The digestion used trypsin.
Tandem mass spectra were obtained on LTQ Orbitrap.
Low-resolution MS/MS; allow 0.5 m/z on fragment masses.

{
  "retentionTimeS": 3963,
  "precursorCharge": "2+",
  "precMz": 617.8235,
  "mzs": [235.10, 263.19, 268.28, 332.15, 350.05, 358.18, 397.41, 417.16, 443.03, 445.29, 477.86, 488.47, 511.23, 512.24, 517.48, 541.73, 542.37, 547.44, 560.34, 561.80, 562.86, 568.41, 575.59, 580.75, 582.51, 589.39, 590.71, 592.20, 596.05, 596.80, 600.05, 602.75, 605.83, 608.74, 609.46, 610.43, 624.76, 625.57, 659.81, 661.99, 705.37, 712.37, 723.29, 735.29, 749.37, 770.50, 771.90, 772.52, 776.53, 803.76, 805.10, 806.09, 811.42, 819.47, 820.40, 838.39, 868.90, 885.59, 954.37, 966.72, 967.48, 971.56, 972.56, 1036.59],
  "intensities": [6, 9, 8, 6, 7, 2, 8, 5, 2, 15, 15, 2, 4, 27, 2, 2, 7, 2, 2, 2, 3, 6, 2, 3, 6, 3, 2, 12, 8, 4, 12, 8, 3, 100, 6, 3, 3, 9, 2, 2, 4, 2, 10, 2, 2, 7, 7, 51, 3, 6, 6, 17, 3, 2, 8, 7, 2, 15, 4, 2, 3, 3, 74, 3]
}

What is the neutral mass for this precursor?
Using (m/z − 1.00728) × 2, the mass is 1233.632 Da.

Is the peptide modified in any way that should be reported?
Yes, modified as follows: a heavy SILAC label on R10.

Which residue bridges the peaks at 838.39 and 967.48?
The spacing comes out at 129.09. That corresponds to glutamate (E), residue mass 129.04.

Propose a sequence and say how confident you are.
VYSLFLDESR[+6.0201]
Chance of being right: 99%
Alternatives: none

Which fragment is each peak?
a2 = 235.10, b2 = 263.19, y2 = 268.28, b3-18 = 332.15, y3 = 397.41, b4-18 = 445.29, y8-18^2 = 477.86, y4 = 512.24, b5-18 = 592.20, parent-18^2 = 608.74, y5 = 625.57, b6-18 = 705.37, b6 = 723.29, y6 = 772.52, b7-18 = 820.40, b7 = 838.39, y7 = 885.59, b8 = 967.48, y8 = 972.56, b9-18 = 1036.59

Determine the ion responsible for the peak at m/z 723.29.
m/z 723.29 is b6: the first 6 residues (VYSLFL), charge 1+.

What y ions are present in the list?
y2, y3, y4, y5, y6, y7 and y8.

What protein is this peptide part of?
RuvB-like 2 (Ruvbl2, Q9WTM5), residues 429 to 438.

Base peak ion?
m/z 608.74 represents parent-18^2, namely the whole peptide after loss of water.